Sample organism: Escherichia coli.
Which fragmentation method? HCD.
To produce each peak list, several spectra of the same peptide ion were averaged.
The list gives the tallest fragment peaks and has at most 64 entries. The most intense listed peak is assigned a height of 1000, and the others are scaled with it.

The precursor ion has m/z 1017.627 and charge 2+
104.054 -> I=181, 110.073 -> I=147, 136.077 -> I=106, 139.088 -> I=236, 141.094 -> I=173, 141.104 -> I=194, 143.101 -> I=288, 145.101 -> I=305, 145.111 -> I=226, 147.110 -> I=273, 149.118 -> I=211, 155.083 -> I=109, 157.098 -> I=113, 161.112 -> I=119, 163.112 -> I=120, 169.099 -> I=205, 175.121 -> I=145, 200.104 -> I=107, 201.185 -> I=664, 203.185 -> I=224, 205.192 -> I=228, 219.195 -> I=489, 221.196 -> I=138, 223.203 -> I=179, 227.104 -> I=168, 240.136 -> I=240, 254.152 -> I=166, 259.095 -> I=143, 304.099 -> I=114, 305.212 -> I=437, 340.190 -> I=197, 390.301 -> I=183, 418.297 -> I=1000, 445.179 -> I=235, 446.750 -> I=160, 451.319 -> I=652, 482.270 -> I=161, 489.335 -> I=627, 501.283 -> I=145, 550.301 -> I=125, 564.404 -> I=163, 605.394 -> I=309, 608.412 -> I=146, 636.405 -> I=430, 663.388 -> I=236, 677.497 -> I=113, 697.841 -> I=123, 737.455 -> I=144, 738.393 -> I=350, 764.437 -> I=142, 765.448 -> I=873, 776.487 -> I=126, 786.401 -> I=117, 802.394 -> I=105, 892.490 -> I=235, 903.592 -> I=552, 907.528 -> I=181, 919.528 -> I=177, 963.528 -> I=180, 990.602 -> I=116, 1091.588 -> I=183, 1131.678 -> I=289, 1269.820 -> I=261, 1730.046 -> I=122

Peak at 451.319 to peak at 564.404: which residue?
They sit 113.085 apart, and that matches leucine or isoleucine (L/I) (residue mass 113.084).

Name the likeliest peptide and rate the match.
[iTRAQ8plex]-LAFEPGVIPELLK[iTRAQ8plex]
Chance of being right: 0.99

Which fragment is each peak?
b1 418.297 | b4 765.448 | y1 451.319 | b2 489.335 | y5 903.592 | tag ion 305.212 | b3 636.405 | b8 1131.678 | y9 1269.820 | internal-IPE 340.190 | a1 390.301 | b6 919.528 | internal-PGV 254.152 | y2 564.404 | a3 608.412 | a4 737.455 | y3 677.497

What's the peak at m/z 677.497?
That peak, m/z 677.497, is y3: the last 3 residues (LLK), charge 1+.